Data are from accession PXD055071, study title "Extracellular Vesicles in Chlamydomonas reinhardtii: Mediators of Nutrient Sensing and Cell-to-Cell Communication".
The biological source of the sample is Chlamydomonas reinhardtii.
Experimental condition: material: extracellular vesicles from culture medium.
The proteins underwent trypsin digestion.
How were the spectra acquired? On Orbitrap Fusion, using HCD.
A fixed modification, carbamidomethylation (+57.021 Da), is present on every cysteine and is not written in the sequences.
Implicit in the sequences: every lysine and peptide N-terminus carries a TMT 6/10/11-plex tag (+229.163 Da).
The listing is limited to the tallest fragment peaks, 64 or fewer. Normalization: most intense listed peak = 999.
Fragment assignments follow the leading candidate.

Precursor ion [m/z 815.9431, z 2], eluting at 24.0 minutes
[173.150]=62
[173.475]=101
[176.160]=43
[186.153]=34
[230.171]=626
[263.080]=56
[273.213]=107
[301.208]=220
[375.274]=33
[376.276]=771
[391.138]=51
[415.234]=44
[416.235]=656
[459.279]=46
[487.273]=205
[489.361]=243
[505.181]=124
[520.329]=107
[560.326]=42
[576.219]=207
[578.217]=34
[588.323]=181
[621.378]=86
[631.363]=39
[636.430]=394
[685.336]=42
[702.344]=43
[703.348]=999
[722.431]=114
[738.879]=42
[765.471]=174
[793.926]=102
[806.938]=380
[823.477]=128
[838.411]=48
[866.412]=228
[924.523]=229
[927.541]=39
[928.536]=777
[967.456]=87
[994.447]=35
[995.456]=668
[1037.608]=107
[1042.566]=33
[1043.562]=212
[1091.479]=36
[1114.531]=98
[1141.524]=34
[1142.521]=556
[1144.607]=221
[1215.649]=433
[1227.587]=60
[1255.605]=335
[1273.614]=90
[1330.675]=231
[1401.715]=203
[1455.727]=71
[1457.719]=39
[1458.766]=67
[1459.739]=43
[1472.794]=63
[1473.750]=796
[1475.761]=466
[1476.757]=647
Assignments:
- y1+ +K, 376.276
- y2+ +I, 489.361
- y3+ +F, 636.430
- y4+ +E, 765.471
- y5+ +Y, 928.536
- y6+ +D, 1043.562
- y7+ +T, 1144.607
- y8+ +A, 1215.649
- y9+ +D, 1330.675
- b1+ +A, 301.208
- b2+ +D, 416.235
- b3+ +A, 487.273
- b4+ +T, 588.323
- b5+ +D, 703.348
- b6+ +Y, 866.412
- b7+ +E, 995.456
- b8+ +F, 1142.521
- b9+ +I, 1255.605
- b5-H2O+, 685.336
- a1+, 273.213
- a3+, 459.279
- a4+, 560.326
- a6+, 838.411
- a7+, 967.456
- a8+, 1114.531
- precursor-H2O++, 806.938
- intact tag, 230.171
Peptide candidates:
1. ADATDYEFIK (0.99)
Mods: only the fixed ones | Molecular formula: C69[13C]8H117N13[15N]2O23 | Calculated mass: 1629.8656 Da | Precursor mass error: +3.7 ppm | Bonds covered: 9 of 9 | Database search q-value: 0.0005 | Protein: cGMP-dependent protein kinase (CHLRE_12g493250v5, A8JDQ7) | Position in protein: 54-63 | Organism: Chlamydomonas reinhardtii | Neutral mass: 1629.872 Da